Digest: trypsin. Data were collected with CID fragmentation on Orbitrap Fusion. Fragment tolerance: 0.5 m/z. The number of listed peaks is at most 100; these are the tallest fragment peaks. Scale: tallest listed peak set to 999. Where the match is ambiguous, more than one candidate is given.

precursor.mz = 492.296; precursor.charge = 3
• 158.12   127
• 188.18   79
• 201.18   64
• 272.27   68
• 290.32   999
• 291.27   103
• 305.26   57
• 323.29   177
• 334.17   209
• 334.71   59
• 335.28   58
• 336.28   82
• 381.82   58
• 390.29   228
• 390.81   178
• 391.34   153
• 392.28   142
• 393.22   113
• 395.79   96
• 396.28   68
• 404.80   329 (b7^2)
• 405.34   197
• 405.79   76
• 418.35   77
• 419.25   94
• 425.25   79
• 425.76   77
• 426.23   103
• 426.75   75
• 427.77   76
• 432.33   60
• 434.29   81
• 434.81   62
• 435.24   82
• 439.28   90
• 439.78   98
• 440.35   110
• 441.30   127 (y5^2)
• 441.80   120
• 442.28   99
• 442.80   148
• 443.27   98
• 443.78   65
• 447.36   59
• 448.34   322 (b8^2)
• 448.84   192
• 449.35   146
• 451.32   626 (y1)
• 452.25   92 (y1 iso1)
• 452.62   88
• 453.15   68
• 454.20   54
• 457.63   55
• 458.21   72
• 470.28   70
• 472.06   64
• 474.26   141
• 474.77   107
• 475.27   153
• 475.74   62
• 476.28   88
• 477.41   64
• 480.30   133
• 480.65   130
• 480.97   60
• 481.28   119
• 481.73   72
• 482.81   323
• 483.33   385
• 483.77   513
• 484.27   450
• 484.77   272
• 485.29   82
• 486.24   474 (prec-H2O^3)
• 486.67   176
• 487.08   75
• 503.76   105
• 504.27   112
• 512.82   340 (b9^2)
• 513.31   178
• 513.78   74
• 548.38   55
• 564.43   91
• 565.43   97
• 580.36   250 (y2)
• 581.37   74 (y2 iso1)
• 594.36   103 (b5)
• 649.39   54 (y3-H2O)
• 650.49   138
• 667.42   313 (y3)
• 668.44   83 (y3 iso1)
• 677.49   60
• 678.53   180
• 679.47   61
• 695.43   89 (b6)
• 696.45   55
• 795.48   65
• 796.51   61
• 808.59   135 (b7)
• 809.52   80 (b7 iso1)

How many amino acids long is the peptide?
Length: 10 residues.

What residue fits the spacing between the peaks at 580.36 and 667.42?
The gap equals 87.06 and corresponds to serine (S), which has a residue mass of 87.03.

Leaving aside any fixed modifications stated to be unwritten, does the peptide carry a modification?
Yes - an iTRAQ 8-plex tag on K10.

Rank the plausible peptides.
1. LNRPLTLSEK(itraq8), probability 95%

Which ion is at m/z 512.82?
m/z 512.82 is identified as b9^2, representing the first 9 residues (LNRPLTLSE), charge 2+.

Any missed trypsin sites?
No site was missed.

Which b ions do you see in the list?
b5, b6, b7, b8 and b9.

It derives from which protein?
Aconitate hydratase, mitochondrial (Aco2, Q99KI0), residues 59 to 68.